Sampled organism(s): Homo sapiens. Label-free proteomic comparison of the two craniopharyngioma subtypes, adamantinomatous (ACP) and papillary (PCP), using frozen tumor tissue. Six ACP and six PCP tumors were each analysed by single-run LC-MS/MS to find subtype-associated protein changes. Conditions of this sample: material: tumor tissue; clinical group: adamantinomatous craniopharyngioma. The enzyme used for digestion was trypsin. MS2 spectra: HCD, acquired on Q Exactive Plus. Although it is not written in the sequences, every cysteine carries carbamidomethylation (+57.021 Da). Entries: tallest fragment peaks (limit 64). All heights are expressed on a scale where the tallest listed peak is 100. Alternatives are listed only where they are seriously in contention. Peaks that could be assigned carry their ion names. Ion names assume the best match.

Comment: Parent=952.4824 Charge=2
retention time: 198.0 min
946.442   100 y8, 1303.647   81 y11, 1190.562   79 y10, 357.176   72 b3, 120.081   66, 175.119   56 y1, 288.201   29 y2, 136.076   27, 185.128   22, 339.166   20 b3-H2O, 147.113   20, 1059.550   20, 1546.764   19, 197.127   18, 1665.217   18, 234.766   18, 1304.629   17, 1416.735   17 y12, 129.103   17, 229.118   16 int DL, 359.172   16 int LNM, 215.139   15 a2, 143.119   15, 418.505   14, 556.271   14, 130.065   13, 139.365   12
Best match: ELNMIIMLPDETTDLR
Match probability: 99%
Molecular formula: C81H138N20O28S2
Calculated mass: 1902.9431 Da
Mass error: +3.8 ppm
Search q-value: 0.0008
Protein match: Serpin B6 (SERPINB6, P35237)
Location: 227-242
Taxon: Homo sapiens
Stretches of unproven order: E1-N3, M7-L8, P9-D14